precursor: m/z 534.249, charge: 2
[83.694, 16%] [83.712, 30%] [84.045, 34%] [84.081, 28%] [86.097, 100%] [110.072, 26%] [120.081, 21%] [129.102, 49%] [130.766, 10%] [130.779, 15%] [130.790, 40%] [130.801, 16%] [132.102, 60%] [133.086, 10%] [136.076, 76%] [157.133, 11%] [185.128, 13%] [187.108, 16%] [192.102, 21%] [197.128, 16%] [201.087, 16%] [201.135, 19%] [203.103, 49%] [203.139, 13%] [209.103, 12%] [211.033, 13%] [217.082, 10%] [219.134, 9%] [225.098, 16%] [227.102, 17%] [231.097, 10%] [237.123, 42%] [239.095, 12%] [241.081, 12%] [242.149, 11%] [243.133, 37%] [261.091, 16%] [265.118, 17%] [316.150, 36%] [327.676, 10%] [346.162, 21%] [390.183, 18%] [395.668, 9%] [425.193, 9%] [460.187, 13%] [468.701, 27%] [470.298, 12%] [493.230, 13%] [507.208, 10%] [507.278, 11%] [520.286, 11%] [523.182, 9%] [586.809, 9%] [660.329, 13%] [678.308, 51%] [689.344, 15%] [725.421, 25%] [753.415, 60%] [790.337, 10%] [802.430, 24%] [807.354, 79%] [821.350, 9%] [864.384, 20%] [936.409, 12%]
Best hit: AHHFGQEEL
Confidence: 99%
Mods: none; Bonds covered: 6 of 8; Protein match: Protein NDRG3 (NDRG3, Q9UGV2)
Assigned peaks: 86.097 = imm L/I, 807.354 = b(7)+, 132.102 = y(1)+, 678.308 = b(6)+, 243.133 = y(2)-H2O+, 84.045 = imm E-H2O, 468.701 = b(8)++, 110.072 = imm H, 120.081 = imm F, 346.162 = b(3)+, 390.183 = y(3)+, 493.230 = b(4)+, 460.187 = b(8)-NH3++, 209.103 = b(2)+, 395.668 = b(7)-NH3++

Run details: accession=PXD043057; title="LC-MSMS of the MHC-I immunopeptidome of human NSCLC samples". The biological source of the sample is Homo sapiens. Conditions of this sample: material: lung tumor tissue; clinical group: non-small cell lung carcinoma; extract: MHC class I immunoprecipitation (W6/32), eluted peptides. The spectra come from peptides that were not subjected to protease digestion. Data were collected on orbitrap.